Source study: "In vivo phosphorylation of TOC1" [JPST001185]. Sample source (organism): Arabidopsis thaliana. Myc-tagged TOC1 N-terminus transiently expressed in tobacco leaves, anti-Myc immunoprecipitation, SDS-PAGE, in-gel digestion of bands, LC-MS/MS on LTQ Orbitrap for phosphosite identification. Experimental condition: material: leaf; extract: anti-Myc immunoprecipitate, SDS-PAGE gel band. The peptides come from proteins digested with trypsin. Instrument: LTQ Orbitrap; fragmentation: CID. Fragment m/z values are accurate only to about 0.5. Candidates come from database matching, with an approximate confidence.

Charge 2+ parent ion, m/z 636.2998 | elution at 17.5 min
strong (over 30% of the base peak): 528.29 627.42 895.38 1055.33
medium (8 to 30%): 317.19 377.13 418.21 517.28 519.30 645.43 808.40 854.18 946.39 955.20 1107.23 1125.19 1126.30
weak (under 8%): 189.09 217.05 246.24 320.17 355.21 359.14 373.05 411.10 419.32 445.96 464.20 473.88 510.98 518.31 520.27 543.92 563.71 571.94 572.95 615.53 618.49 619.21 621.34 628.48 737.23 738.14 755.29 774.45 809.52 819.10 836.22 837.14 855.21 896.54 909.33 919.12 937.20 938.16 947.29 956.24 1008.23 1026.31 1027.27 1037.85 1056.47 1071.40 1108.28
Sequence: SEC(cam)SYQVTAVK (99%)
Formula: C53H86N14O20S | Theoretical neutral mass: 1270.5864 Da | Precursor error: -1.0 ppm | Matched intensity: 86% | Bond coverage: 9 of 10 | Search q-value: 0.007 | Observed mass: 1270.585 Da | Specificity: one end was not made by the enzyme | Order not fixed by the main ion series: S1-E2
Marked peaks: b2 at 217.05, y2 at 246.24, y3 at 317.19, b3 at 377.13, y4 at 418.21, y4 isotope at 419.32, y5 at 517.28, y5 isotope at 518.31, y9-H2O 2+ at 519.30, y9 2+ at 528.29, precursor-H2O 2+ at 627.42, y6 at 645.43, b6-H2O at 737.23, b6 at 755.29, y7 at 808.40, y7 isotope at 809.52, b7-H2O at 836.22, b7-H2O isotope at 837.14, b7 at 854.18, b7 isotope at 855.21, y8 at 895.38, y8 isotope at 896.54, b8-H2O at 937.20, b8 at 955.20, b8 isotope at 956.24, b9-H2O at 1008.23, b9 at 1026.31, b9 isotope at 1027.27, y9 at 1055.33, y9 isotope at 1056.47, b10-H2O at 1107.23, b10 at 1125.19, b10 isotope at 1126.30